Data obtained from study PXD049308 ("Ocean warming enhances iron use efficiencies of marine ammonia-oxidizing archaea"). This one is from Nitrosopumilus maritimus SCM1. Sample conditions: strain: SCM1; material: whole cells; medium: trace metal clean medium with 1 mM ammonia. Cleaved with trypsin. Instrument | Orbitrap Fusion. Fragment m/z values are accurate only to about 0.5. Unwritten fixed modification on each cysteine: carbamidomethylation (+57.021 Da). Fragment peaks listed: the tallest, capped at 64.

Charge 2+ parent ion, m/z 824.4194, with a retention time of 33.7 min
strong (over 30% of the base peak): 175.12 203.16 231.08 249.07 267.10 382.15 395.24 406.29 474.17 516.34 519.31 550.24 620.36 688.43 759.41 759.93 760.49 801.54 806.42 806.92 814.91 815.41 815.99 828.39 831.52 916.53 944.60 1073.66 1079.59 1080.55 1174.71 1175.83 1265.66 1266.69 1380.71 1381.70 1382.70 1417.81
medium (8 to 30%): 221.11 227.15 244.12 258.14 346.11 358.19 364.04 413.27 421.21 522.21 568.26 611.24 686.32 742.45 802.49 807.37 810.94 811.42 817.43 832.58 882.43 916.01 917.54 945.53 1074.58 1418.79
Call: TEDQTEIAQIIMQK, 99%
PTMs: none
Formula: C69H118N18O26S
Bond coverage: 9 of 13
Source protein: Shwachman-Bodian-Diamond syndrome protein (Nmar_0430, A9A5C7)
Taxon: Nitrosopumilus maritimus
Observed mass: 1646.824 Da
Order not fixed by the main ion series: T1-E2, Q9-I10, M12-K14
Peaks accounted for: y3+ 406.29, y4+ 519.31, y6+ 760.49, y7+ 831.52, y8+ 944.60, y9+ 1073.66, y10+ 1174.71, y12+ 1417.81, b2+ 231.08, b3+ 346.11, b4+ 474.17, b7+ 817.43, y2-NH3+ 258.14, y6-H2O+ 742.45, b6-H2O+ 686.32, a2+ 203.16, parent-H2O++ 815.41, y7+ M+1 832.58, y8+ M+1 945.53, y9+ M+1 1074.58, y10+ M+1 1175.83, y12+ M+1 1418.79